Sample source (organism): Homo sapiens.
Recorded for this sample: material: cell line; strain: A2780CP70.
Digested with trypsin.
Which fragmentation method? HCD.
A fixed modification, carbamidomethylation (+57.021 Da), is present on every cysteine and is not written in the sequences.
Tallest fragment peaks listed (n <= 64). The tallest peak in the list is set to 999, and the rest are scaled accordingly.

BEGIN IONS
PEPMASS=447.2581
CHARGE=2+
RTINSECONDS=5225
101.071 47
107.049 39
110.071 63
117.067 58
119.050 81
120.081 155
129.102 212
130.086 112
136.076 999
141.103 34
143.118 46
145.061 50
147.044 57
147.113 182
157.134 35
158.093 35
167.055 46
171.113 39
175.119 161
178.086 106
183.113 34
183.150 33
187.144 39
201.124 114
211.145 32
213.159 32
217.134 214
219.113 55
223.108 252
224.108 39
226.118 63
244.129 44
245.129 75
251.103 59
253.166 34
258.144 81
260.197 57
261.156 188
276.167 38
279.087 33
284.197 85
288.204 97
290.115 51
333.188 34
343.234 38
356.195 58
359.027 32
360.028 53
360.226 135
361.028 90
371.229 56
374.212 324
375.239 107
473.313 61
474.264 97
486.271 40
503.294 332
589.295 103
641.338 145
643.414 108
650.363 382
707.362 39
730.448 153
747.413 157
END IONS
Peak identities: 147.113 y1, 261.156 y2, 360.226 y3, 473.313 y4, 643.414 y6, 730.448 y7, 251.103 b2, 747.413 b7, 129.102 y1-H2O, 130.086 y1-NH3, 244.129 y2-NH3, 290.115 b3-H2O, 223.108 a2, 258.144 internal SGL, 284.197 internal GLI, 371.229 internal SGLI, 136.076 immonium Y
Call: YSGLIVNK [confident, 99%]
Calculated monoisotopic mass: 892.5018 Da
Share of listed intensity explained: 43%
Backbone bonds with an ion: 6 of 7
Protein: Dipeptidyl peptidase 9 (DPP9, Q86TI2)
Protein positions: 44-51
Organism: Homo sapiens
Precursor neutral mass: 892.502 Da